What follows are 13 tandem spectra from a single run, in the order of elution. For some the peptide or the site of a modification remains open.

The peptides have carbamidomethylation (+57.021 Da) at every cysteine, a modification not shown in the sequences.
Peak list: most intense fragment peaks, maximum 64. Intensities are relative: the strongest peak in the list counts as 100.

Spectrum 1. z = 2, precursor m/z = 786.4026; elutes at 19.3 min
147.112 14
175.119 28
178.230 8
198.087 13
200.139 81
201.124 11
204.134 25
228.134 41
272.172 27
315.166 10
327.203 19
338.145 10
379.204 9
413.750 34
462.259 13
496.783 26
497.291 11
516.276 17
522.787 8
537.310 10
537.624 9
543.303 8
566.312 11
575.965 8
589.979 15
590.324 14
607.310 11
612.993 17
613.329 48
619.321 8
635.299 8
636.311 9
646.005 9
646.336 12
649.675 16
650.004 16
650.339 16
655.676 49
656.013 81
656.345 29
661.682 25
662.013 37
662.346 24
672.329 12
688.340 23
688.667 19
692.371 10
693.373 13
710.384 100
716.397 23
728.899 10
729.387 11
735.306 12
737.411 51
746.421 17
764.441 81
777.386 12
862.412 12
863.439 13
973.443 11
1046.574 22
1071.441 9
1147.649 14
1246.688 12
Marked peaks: 710.384 = y7; 200.139 = a2; 764.441 = b7-H3PO4; 737.411 = prec-H3PO4++; 613.329 = y6; 228.134 = b2; 204.134 = y2; 1046.574 = y10-H3PO4; 327.203 = b3; 516.276 = y5; 147.112 = y1; 1246.688 = y12-H3PO4; 862.412 = b7; 777.386 = prec-H2O++; 201.124 = internal VT; 729.387 = y13++; 692.371 = y7-H2O; 315.166 = y3-NH3
Possible peptides:
#1 NIVTPRT[Phospho]PPPSQGK: 95%
Formula: C65H111N20O23P | Order not fixed by the main ion series: T4-T7, P10-Q12

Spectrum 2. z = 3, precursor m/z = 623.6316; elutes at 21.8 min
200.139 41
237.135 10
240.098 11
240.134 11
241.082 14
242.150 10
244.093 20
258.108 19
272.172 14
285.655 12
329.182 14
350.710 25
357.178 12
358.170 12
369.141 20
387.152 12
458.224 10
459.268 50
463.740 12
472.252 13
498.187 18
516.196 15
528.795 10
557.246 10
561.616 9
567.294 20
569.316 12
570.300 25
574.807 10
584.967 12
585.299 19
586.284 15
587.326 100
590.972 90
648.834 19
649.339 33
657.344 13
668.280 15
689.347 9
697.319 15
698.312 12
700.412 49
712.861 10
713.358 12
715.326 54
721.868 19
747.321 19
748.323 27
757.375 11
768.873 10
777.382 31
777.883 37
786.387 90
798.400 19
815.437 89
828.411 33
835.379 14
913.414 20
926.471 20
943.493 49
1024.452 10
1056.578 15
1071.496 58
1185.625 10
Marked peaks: 587.326 = y5-H3PO4; 590.972 = prec-H3PO4+++; 786.387 = y13-H3PO4++; 815.437 = y7-H3PO4; 1071.496 = b9; 715.326 = b6; 459.268 = y4-H3PO4; 700.412 = y6-H3PO4; 943.493 = y8-H3PO4; 200.139 = b2; 828.411 = b7; 350.710 = y6-H3PO4++; 369.141 = internal EEQ-H2O; 913.414 = y7; 244.093 = internal QD; 721.868 = y12-H3PO4++; 258.108 = internal EQ; 697.319 = b6-H2O; 668.280 = y5-NH3; 1056.578 = y9-H3PO4; 586.284 = b5; 516.196 = internal EEQE; 329.182 = b3; 835.379 = y13++; 472.252 = y8-H3PO4++; 657.344 = y11-H3PO4++; 357.178 = internal LQD; 358.170 = b6++; 387.152 = internal EEQ; 240.098 = internal EQ-H2O; 528.795 = y9-H3PO4++; 458.224 = b4; 1024.452 = y8-NH3; 1185.625 = y10-H3PO4; 557.246 = y4; 242.150 = internal LQ
Possible peptides:
#1 AKEEQELQDIQSRS[Phospho]K: 80%
#2 AKEEQELQDIQS[Phospho]RSK: 15%
These differ only in where the modification sits.

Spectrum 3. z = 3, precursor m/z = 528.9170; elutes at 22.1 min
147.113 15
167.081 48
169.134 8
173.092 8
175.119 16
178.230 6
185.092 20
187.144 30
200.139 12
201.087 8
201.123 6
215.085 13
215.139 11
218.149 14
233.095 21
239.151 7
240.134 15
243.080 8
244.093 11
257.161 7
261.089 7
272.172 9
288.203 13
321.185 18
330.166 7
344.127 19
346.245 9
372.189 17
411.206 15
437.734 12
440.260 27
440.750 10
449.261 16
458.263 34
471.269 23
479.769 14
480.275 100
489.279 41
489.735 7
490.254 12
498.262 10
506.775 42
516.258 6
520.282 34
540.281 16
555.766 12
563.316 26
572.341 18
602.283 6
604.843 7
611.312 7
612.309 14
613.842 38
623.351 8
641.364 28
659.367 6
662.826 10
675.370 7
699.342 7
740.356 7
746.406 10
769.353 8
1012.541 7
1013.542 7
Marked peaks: 506.775 = y9-H3PO4++; 613.842 = y11-H3PO4++; 458.263 = y4-NH3; 641.364 = y6-H3PO4; 563.316 = y10-H3PO4++; 233.095 = a2; 344.127 = b3-H2O; 321.185 = y6-H3PO4++; 572.341 = y5; 372.189 = internal DQK; 449.261 = y8-H3PO4++; 147.113 = y1; 218.149 = y2; 612.309 = y10++; 555.766 = y9++; 200.139 = y2-H2O; 662.826 = y11++; 346.245 = y3; 243.080 = b2-H2O; 330.166 = internal TLD; 1013.542 = y9-H3PO4 isotope; 489.735 = y8-NH3++; 261.089 = b2; 1012.541 = y9-H3PO4; 201.123 = y2-NH3
Possible peptides:
#1 EMTLDQKS[Phospho]PEKAK: 99%
Formula: C63H110N17O26PS | Order not fixed by the main ion series: E1-M2, D5-S8, P9-E10

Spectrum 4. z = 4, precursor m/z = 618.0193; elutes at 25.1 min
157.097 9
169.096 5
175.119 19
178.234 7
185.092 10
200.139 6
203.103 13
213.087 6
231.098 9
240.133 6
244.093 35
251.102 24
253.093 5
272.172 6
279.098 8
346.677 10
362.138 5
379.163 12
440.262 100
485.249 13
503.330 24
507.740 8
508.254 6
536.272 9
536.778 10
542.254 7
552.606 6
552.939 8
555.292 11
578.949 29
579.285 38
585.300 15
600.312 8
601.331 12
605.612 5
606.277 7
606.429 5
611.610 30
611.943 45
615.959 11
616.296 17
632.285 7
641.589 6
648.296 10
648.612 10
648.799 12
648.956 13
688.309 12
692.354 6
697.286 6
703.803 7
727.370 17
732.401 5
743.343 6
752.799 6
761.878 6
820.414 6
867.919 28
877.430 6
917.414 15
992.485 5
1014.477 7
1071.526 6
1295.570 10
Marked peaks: 440.262 = y4; 611.943 = y17+++ isotope; 244.093 = b3; 611.610 = y17+++; 867.919 = y17-H3PO4++; 175.119 = y1; 727.370 = y14++; 485.249 = y14+++; 688.309 = y19+++; 555.292 = y5; 346.677 = y6++; 536.778 = y11++ isotope; 536.272 = y11++; 692.354 = y6; 820.414 = y8; 761.878 = y15-H3PO4++; 272.172 = y2; 877.430 = y9; 1071.526 = y11
Possible peptides:
#1 GADYTEPDS[Phospho]PREPPGGAHDPAPR: 99%
Formula: C101H150N31O40P | Order not fixed by the main ion series: G1-D3, T5-E6, P7-S9, P10-E12, G16-A17, P20-A21

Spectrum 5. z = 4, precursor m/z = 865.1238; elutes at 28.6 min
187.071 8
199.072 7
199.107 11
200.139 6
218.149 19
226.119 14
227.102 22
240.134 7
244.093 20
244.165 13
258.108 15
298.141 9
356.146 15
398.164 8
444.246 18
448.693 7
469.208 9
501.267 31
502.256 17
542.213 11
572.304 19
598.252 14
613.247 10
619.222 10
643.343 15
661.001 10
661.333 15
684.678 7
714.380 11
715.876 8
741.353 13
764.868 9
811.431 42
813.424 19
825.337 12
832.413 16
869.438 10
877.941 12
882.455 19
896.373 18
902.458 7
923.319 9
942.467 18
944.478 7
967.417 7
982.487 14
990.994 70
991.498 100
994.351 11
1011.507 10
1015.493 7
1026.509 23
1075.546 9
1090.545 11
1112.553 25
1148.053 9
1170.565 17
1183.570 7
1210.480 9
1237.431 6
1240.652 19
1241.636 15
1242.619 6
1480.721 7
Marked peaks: 991.498 = y20++ isotope; 990.994 = y20++; 811.431 = y9; 501.267 = y5; 1112.553 = y12; 1026.509 = y21++; 227.102 = internal PE; 244.093 = internal ADG; 882.455 = y10; 1240.652 = y13; 813.424 = y17++; 218.149 = y2; 572.304 = y6; 942.467 = y19++; 444.246 = y4; 661.333 = y20+++ isotope; 643.343 = y7; 258.108 = b3; 356.146 = internal PEE; 598.252 = b7-H3PO4; 982.487 = y20-NH3++; 226.119 = internal AGP; 877.941 = y18++; 1090.545 = y23++; 714.380 = y8; 994.351 = b11-H3PO4; 199.107 = internal PE-CO; 869.438 = y18-NH3++; 661.001 = y20+++; 1011.507 = y11; 613.247 = internal PEEGEA; 298.141 = internal APE; 469.208 = b6-H3PO4; 923.319 = b10-H3PO4; 1148.053 = y24++; 398.164 = b5-H3PO4; 187.071 = internal GE; 240.134 = internal AAP; 1183.570 = y25++; 684.678 = y21+++; 200.139 = y2-H2O; 1237.431 = b14-H3PO4
Possible peptides:
#1 AGEAS[Phospho]AES[Phospho]TGAADGAAPEEGEAKKTEAPAAAGPEAK: 50%
#2 AGEAS[Phospho]AEST[Phospho]GAADGAAPEEGEAKKTEAPAAAGPEAK: 35%
#3 AGEASAES[Phospho]T[Phospho]GAADGAAPEEGEAKKTEAPAAAGPEAK: 10%
These differ only in where the modification sits.

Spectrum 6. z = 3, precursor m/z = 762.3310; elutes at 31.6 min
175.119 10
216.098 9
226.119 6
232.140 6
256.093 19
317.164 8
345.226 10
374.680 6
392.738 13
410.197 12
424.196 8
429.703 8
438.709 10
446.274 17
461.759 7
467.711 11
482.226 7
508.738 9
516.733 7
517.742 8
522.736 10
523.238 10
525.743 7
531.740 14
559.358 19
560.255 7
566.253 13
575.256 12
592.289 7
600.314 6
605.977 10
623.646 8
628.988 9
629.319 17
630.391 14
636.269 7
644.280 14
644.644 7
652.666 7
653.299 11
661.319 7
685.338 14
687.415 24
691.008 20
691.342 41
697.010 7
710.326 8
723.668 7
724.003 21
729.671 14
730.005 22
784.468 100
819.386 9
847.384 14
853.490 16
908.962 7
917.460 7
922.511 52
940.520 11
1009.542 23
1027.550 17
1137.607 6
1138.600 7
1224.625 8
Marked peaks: 784.468 = y8; 687.415 = y7; 730.005 = prec-H3PO4+++ isotope; 256.093 = b3-H3PO4; 559.358 = y5; 446.274 = y4; 1027.550 = y11-H3PO4; 853.490 = y9-H3PO4; 847.384 = b9-H3PO4; 729.671 = prec-H3PO4+++; 630.391 = y6; 531.740 = b11-H3PO4++; 392.738 = y8++; 575.256 = b12-H3PO4++; 940.520 = y10-H3PO4; 467.711 = b10-H3PO4++; 345.226 = y3; 175.119 = y1; 216.098 = internal SQ; 710.326 = b8-H3PO4; 424.196 = b9-H3PO4++; 917.460 = y19-H3PO4++; 644.644 = y19+++; 232.140 = y2; 226.119 = internal PGA
Possible peptides:
#1 DAS[Phospho]PGRGSHSQSSS[Phospho]PGALTLGR: 90%
Formula: C85H143N31O39P2 | Order not fixed by the main ion series: D1-S3, P4-S14

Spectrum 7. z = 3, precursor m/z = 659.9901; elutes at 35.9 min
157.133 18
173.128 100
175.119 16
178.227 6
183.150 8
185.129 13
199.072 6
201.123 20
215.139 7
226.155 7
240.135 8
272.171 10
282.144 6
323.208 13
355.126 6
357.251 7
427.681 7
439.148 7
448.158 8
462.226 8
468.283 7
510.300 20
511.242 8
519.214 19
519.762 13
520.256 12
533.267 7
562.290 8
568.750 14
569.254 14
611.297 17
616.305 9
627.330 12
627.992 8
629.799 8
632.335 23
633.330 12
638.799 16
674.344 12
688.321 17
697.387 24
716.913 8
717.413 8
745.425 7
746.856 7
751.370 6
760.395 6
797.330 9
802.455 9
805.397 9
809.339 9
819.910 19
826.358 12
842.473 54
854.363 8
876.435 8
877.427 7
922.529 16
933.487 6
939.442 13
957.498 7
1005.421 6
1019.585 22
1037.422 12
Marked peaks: 842.473 = y7; 632.335 = y5; 819.910 = y14-H3PO4++; 175.119 = y1; 569.254 = b9++ isotope; 568.750 = b9++; 519.762 = b9-H3PO4++; 627.330 = prec-H3PO4+++; 876.435 = y15-H3PO4++; 533.267 = y4; 957.498 = y8; 745.425 = y6; 751.370 = y13-H3PO4++
Possible peptides:
#1 KLHGRS[Phospho]FDDPIVQTER: 99%
Formula: C82H133N26O29P | Order not fixed by the main ion series: K1-D8, Q13-E15

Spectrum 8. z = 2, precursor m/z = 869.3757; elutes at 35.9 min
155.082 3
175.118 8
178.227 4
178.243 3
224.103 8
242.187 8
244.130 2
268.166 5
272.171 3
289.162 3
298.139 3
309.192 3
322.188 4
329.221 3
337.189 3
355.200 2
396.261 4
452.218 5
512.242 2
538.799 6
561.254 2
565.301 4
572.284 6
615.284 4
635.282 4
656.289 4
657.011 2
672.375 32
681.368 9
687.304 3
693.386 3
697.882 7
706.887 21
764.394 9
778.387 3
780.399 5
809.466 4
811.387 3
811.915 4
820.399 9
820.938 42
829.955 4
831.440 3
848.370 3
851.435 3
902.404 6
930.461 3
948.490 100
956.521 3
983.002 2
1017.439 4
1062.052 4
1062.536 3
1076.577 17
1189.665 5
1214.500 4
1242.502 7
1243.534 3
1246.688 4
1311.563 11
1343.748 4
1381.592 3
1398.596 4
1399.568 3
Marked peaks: 1311.563 = y11-H3PO4; 820.399 = prec-H3PO4++; 175.118 = y1; 242.187 = b2; 572.284 = y4; 902.404 = y7; 1398.596 = y12-H3PO4; 1017.439 = y8; 1214.500 = y10-H3PO4; 656.289 = y11-H3PO4++; 322.188 = y2; 1399.568 = b12-NH3; 329.221 = b3; 687.304 = y5
Possible peptides:
#1 LKSPS[Phospho]QDNTDSYFR: 98%
Formula: C71H109N20O29P | Order not fixed by the main ion series: L1-K2, P4-Q6, N8-T9, S11-Y12

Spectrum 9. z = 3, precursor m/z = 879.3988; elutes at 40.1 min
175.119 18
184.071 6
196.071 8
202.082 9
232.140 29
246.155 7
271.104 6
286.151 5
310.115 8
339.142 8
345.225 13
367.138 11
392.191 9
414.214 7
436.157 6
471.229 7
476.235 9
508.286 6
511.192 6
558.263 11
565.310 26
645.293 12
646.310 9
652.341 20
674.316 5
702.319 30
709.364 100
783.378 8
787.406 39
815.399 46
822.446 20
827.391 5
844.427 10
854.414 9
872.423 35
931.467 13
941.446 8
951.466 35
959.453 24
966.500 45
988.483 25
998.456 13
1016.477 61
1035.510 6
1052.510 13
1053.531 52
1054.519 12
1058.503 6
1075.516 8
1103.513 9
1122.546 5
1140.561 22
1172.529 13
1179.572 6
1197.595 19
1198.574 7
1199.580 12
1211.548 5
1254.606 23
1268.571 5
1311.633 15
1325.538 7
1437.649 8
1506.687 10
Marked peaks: 951.466 = y8; 175.119 = y1; 1052.510 = y9; 1199.580 = y10; 392.191 = y6++; 646.310 = y5; 476.235 = y8++; 202.082 = b2; 854.414 = y7; 941.446 = b9; 783.378 = y6; 471.229 = b9++; 271.104 = b3-H2O; 184.071 = b2-H2O; 827.391 = b8
Possible peptides:
#1 NSSPRSPTNS[Phospho]SEIFTPAHEENVR: 45%
#2 NSSPRSPTNSS[Phospho]EIFTPAHEENVR: 40%
#3 none of these: 15%
These differ only in where the modification sits.

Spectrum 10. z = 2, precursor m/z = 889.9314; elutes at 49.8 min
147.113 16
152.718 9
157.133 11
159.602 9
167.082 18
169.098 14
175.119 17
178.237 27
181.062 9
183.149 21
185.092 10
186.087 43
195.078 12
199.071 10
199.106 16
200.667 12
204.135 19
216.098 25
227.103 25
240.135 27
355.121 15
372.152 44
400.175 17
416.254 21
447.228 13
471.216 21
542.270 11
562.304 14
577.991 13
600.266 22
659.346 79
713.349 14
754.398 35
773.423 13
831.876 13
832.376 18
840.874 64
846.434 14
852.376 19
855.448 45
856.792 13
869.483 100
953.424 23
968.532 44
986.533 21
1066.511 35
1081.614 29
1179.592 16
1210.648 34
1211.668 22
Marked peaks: 855.448 = y8-H3PO4; 968.532 = y9-H3PO4; 372.152 = b4; 186.087 = b2; 1066.511 = y9; 754.398 = y7-H3PO4; 1210.648 = y11-H3PO4; 1081.614 = y10-H3PO4; 953.424 = y8; 600.266 = b6; 471.216 = b5; 852.376 = y7; 204.135 = y2; 1179.592 = y10; 147.113 = y1; 355.121 = b4-NH3; 713.349 = b7
Possible peptides:
#1 ANADVEIITPRS[Phospho]PMGK: 99%
Formula: C72H124N21O27PS | Order not fixed by the main ion series: A1-N2, A3-D4, P10-M14

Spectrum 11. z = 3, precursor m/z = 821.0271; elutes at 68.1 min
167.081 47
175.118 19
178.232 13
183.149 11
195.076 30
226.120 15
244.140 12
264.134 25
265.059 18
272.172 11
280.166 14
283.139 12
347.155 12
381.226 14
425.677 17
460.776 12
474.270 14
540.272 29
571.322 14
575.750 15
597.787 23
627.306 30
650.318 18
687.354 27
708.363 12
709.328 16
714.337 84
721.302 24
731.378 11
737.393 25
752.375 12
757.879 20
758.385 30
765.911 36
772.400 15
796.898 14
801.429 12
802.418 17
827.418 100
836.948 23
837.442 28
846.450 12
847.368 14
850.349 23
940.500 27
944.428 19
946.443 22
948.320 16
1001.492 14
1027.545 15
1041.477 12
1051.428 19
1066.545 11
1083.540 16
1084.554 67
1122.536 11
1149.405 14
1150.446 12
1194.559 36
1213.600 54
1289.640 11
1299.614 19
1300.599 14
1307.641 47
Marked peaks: 827.418 = y7; 714.337 = y6; 1084.554 = y10; 1213.600 = y11; 627.306 = y5; 540.272 = y4; 940.500 = y8; 721.302 = b7-H3PO4; 850.349 = b8-H3PO4; 175.118 = y1; 1051.428 = b10-H3PO4; 425.677 = b8-H3PO4++; 948.320 = b8; 1027.545 = y9; 575.750 = b11-H3PO4++; 1149.405 = b10; 244.140 = b2; 1066.545 = y10-H2O
Possible peptides:
#1 RSS[Phospho]AGS[Phospho]LESNVEGSIISSPHMR: 60%
#2 RS[Phospho]SAGS[Phospho]LESNVEGSIISSPHMR: 20%
#3 RS[Phospho]S[Phospho]AGSLESNVEGSIISSPHMR: 15%
These differ only in where the modification sits.

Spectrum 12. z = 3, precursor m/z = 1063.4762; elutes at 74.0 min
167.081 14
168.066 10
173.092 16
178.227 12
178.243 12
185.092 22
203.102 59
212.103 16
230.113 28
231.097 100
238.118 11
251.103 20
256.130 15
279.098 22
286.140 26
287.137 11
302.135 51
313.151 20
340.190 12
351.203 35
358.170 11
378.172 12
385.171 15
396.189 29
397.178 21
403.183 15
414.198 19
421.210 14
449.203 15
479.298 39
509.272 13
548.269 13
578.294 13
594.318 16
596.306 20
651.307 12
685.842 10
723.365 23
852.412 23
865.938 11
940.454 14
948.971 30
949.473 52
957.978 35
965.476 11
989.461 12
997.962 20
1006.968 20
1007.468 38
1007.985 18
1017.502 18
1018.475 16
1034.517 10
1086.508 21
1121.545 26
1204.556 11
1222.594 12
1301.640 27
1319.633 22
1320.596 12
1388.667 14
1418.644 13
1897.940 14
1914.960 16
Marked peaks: 231.097 = b2; 203.102 = a2; 302.135 = b3; 479.298 = y4; 1007.468 = y19-H3PO4++ isotope; 351.203 = y3; 230.113 = internal AGT; 1121.545 = y10-H3PO4; 286.140 = internal GLD; 852.412 = y7; 723.365 = y6; 1319.633 = y12-H3PO4; 313.151 = internal PSAG; 1006.968 = y19-H3PO4++; 414.198 = internal QGLD; 212.103 = internal AGT-H2O; 594.318 = y5; 256.130 = internal PSA; 385.171 = b4-H2O; 449.203 = internal GLDY; 403.183 = b4; 1222.594 = y11-H3PO4; 238.118 = internal PSA-H2O; 358.170 = internal ATQG; 287.137 = internal TQG; 1034.517 = y9-H3PO4
Possible peptides:
#1 TEATQGLDYVPSAGTIS[Phospho]PTSS[Phospho]LEEDKGFK: 65%
#2 TEATQGLDYVPSAGTIS[Phospho]PTS[Phospho]SLEEDKGFK: 15%
#3 TEATQGLDYVPS[Phospho]AGTISPTSS[Phospho]LEEDKGFK: 10%
#4 TEATQGLDYVPSAGT[Phospho]ISPTSS[Phospho]LEEDKGFK: 5%
These differ only in where the modification sits.

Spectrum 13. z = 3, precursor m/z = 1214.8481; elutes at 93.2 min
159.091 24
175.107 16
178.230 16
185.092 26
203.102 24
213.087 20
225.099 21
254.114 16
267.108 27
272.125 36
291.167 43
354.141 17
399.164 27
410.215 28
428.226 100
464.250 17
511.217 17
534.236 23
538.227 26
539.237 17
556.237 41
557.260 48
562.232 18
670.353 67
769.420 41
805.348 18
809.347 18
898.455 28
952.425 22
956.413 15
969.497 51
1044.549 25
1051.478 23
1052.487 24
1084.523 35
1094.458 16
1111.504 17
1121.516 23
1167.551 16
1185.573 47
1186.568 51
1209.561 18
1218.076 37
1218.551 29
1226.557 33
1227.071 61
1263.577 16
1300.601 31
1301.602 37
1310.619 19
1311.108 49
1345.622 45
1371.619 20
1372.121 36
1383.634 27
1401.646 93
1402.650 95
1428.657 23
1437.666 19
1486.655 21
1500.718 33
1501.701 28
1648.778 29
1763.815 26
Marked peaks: 428.226 = y4; 1402.650 = y13 isotope; 1401.646 = y13; 670.353 = y6; 969.497 = y9; 1186.568 = y11 isotope; 557.260 = y5; 1185.573 = y11; 291.167 = y3; 769.420 = y7; 1301.602 = y23-H2O++; 272.125 = b3-H2O; 1084.523 = y10; 1226.557 = y21++; 1500.718 = y14; 1300.601 = y12; 410.215 = y4-H2O; 898.455 = y8; 267.108 = internal EH; 399.164 = internal PDW; 1383.634 = y13-H2O; 185.092 = b2-H2O; 159.091 = Imm-W; 203.102 = b2; 225.099 = internal HS; 213.087 = internal PD; 1310.619 = y23++; 562.232 = internal PDWY; 805.348 = internal PDWYKD; 354.141 = internal EHS; 175.107 = a2; 1167.551 = y11-H2O
Possible peptides:
#1 TTSTSNPS[Phospho]S[Phospho]PAPDWYKDFVTDTDAEVLEHSGK: 20%
#2 TTS[Phospho]TSNPSS[Phospho]PAPDWYKDFVTDTDAEVLEHSGK: 15%
#3 TTSTS[Phospho]NPSS[Phospho]PAPDWYKDFVTDTDAEVLEHSGK: 15%
#4 TTS[Phospho]TS[Phospho]NPSSPAPDWYKDFVTDTDAEVLEHSGK: 10%
#5 none of these: 40%
These differ only in where the modification sits.

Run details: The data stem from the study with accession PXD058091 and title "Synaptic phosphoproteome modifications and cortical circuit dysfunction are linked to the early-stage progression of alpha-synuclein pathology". The analysed material came from Mus musculus. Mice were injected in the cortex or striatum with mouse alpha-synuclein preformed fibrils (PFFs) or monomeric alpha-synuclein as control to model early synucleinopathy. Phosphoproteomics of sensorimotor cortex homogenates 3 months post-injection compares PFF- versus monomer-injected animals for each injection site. The sample: strain: C57; material: sensorimotor cortex homogenate; treatment: monomeric alpha-synuclein (control); time: 3 months post-injection; extract: phosphopeptide enrichment (PolyMAC). Proteolytic enzyme: trypsin. Instrument = Orbitrap Fusion Lumos; fragmentation = HCD.